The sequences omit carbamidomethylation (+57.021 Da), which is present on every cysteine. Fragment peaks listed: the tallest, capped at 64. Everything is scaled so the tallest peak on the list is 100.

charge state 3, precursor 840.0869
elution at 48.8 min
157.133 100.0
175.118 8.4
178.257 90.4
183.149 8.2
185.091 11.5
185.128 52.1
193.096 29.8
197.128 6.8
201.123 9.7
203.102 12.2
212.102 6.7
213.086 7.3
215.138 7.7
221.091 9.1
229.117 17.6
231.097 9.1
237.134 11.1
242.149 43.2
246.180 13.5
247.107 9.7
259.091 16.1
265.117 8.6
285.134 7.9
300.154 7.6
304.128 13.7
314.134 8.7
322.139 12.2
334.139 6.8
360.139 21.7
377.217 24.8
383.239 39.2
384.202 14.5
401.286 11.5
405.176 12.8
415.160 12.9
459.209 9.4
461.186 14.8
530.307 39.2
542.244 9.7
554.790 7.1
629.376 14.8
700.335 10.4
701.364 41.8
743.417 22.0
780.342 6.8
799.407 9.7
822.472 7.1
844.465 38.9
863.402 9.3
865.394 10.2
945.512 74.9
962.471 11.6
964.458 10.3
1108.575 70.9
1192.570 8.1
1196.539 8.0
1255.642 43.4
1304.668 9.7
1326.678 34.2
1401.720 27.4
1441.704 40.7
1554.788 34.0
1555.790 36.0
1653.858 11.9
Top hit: ALGYTTEEVLDAFYTTNVFHVK
Chance of being right: 99%
Formula: C117H172N26O36; Calculated monoisotopic mass: 2517.2428 Da; Precursor error: -1.5 ppm; Intensity explained: 74%; Neutral mass: 2517.239 Da; Order taken from the database: A1-L2, Y4-E8, V21-K22
Peak annotations:
a2+	157.133
y8+	945.512
y9+	1108.575
b2+	185.128
y10+	1255.642
b3+	242.149
y12+	1441.704
y3+	383.239
y4+	530.307
y7+	844.465
y13+ isotope	1555.790
y11+	1326.678
y13+	1554.788
int. GY-CO	193.096
y6+	743.417
int. TEE	360.139
int. EV	229.117
int. EE	259.091
y5+	629.376
int. TTEE	461.186
int. VFH	384.202
int. GYT-H2O	304.128
y2+	246.180
int. TT	203.102
int. GYT	322.139
y14+	1653.858
int. TT-H2O	185.091
int. HV	237.134
b9+	964.458
b8+	865.394
int. YT-H2O	247.107
int. EV-CO	201.123
int. TEEV	459.209
int. GY	221.091
int. TE	231.097
int. YT	265.117
b11+	1192.570
int. FH	285.134
int. LDA	300.154
int. TE-H2O	213.086
y9++	554.790
int. DAF	334.139

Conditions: Proteins were digested with trypsin. Instrument = Orbitrap Fusion Lumos; fragmentation = HCD.